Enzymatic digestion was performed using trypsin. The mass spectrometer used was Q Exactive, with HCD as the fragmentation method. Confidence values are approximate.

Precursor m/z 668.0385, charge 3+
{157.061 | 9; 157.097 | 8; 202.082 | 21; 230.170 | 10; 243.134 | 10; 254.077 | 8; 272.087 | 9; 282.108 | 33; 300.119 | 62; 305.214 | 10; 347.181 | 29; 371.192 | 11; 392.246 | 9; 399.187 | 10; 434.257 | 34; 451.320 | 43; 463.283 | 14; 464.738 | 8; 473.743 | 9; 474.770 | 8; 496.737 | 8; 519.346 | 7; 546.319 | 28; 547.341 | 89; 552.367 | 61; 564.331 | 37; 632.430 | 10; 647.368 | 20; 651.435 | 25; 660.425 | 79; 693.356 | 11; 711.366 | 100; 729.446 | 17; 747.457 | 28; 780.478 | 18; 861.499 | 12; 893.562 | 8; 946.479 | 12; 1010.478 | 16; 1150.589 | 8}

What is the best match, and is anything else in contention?
(tmtpro)-SATM(ox)PSDVLEVTK(tmtpro), 0.99

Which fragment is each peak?
m/z 282.11: int PSD-H2O
m/z 300.12: int PSD
m/z 305.21: whole tag
m/z 392.25: b1
m/z 399.19: int PSDV
m/z 451.32: y1
m/z 463.28: b2
m/z 546.32: b3-H2O
m/z 552.37: y2
m/z 564.33: b3
m/z 647.37: b4-CH4SO
m/z 651.44: y3
m/z 693.36: b4-H2O
m/z 711.37: b4
m/z 780.48: y4
m/z 893.56: y5
m/z 946.48: b7-CH4SO
m/z 1010.48: b7

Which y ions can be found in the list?
y1, y2, y3, y4 and y5.